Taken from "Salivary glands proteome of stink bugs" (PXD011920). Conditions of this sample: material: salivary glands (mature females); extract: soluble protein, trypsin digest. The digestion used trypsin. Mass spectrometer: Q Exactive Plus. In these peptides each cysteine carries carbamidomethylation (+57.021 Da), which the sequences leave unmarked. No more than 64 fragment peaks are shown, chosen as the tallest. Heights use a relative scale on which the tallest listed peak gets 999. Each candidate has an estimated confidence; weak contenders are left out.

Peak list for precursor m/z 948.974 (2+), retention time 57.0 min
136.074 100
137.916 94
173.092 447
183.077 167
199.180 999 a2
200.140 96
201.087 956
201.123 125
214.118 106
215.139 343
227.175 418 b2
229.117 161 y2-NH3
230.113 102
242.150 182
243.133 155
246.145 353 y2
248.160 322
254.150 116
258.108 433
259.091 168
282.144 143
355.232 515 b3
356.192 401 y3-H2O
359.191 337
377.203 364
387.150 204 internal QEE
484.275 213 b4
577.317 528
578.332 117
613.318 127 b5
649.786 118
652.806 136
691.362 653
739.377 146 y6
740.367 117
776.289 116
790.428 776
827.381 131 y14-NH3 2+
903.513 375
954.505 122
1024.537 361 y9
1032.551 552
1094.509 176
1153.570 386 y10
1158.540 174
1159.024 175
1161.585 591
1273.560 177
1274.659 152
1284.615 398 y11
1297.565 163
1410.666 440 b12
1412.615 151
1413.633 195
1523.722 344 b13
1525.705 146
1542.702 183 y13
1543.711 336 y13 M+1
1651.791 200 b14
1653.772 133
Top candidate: LLQEEMEATLHDIQNI (prob. 0.99)
Monoisotopic mass: 1895.9299 Da
Bond coverage: 10 of 15
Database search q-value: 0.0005